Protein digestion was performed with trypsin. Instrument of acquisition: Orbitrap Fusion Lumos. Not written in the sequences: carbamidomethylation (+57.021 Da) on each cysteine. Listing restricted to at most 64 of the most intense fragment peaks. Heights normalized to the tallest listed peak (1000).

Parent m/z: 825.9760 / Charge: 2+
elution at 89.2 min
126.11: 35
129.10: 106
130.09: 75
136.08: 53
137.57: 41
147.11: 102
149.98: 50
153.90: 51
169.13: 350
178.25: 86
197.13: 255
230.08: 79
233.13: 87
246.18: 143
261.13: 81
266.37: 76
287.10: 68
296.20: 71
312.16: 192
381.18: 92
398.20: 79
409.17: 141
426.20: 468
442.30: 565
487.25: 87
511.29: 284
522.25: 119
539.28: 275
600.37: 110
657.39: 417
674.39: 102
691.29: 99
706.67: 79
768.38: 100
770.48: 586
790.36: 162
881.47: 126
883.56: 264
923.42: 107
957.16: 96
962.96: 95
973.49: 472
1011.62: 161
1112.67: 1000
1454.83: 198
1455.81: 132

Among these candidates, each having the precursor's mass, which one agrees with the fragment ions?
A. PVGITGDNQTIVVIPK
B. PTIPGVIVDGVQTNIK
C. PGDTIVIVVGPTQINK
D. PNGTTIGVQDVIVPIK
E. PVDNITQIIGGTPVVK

E, sequence PVDNITQIIGGTPVVK.

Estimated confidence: 0.99
Fragment annotation:
129.10 → y1-H2O
130.09 → y1-NH3
147.11 → y1
169.13 → a2
197.13 → b2
230.08 → internal DN
246.18 → y2
296.20 → internal PVV
312.16 → b3
398.20 → a4
409.17 → b4-NH3
426.20 → b4
442.30 → y4
511.29 → a5
522.25 → b5-NH3
539.28 → b5
600.37 → y6
657.39 → y7
768.38 → b7
770.48 → y8
881.47 → b8
883.56 → y9
1011.62 → y10
1112.67 → y11
1454.83 → y14